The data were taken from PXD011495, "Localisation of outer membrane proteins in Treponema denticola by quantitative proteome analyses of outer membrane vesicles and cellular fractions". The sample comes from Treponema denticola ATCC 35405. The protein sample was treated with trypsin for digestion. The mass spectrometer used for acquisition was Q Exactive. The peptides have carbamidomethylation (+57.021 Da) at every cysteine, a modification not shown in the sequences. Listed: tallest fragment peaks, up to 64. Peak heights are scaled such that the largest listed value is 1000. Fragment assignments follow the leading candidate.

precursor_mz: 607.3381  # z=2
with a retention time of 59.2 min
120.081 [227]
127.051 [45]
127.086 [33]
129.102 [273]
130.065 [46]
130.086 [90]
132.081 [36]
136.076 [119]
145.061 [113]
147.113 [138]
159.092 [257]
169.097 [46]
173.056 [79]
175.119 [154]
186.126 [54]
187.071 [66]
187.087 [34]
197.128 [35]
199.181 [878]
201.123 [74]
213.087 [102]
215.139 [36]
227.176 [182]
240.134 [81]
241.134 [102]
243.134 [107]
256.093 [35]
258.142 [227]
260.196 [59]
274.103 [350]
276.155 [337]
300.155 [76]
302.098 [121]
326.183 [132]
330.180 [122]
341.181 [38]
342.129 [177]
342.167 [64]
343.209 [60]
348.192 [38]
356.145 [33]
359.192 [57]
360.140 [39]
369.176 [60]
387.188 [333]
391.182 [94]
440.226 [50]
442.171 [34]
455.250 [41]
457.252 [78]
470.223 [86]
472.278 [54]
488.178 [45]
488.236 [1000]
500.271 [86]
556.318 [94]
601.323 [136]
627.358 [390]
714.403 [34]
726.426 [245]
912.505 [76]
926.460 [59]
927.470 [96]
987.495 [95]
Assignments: 488.236: y4, 199.181: a2, 274.103: internal-SGE, 276.155: y2, 387.188: internal-ISGE, 129.102: y1-H2O, 258.142: y2-H2O, 227.176: b2, 342.129: internal-PDE, 147.113: y1, 601.323: y5, 145.061: internal-SG, 243.134: internal-EL, 213.087: internal-PD, 987.495: y9, 391.182: y3, 130.086: y1-NH3, 470.223: y4-H2O, 500.271: b5, 300.155: internal-GEL, 201.123: internal-IS, 187.071: internal-GE, 472.278: a5, 127.051: internal-SG-H2O, 215.139: internal-EL-CO, 256.093: internal-SGE-H2O, 714.403: y6
Shortlist: {"LISGELIPDEK": "99%"}
Mods: none
Molecular formula: C54H92N12O19
Precursor mass error: +1.2 ppm
Backbone bonds with an ion: 7 of 10
Organism: Treponema denticola